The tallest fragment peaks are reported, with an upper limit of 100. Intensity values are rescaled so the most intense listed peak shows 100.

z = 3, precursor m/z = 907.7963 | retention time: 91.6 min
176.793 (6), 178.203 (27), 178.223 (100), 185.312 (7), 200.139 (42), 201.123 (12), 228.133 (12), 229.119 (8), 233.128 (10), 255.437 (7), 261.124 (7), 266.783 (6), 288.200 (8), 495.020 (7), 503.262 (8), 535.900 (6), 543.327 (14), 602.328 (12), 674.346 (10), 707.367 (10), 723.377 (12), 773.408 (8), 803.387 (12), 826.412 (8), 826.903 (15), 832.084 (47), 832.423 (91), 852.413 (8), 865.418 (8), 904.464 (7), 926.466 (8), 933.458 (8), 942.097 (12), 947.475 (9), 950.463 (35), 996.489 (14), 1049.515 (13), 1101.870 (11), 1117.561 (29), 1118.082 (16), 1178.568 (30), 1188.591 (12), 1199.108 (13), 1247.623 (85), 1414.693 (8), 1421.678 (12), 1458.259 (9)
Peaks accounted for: a2+ (200.139); int(VT) (201.123); b2+ (228.133); int(EV) (229.119); int(PY-CO) (233.128); int(PY) (261.124); y2+ (288.200); int(PYK(gg)) (503.262); int(PYK(gg)V) (602.328); y6+ (674.346); y7+ (803.387); y20+++ (832.084); y14++ (832.423); y8+ (950.463); y17++ (996.489); y9+ (1049.515); b18++ (1117.561); y10+ (1178.568); y19++ (1199.108); y20++ (1247.623)
Peptide call: NLPYK(gg)VTQDELKEVFEDAAEIR
ID confidence: likely
Other candidates: NLPYKVTQDELK(gg)EVFEDAAEIR [long shot]
Protein: Nucleolin (NCL, P19338); Species: Homo sapiens

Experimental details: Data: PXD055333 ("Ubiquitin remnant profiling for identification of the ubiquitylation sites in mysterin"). This one is from Homo sapiens. Recorded for this sample: strain: HEK293T; material: cells; genotype: mysterin RING finger mutant (H4014N) overexpression; extract: K-ε-GG ubiquitin remnant peptide enrichment. Digestion protease: trypsin. Which instrument and fragmentation? Orbitrap Fusion Lumos and HCD.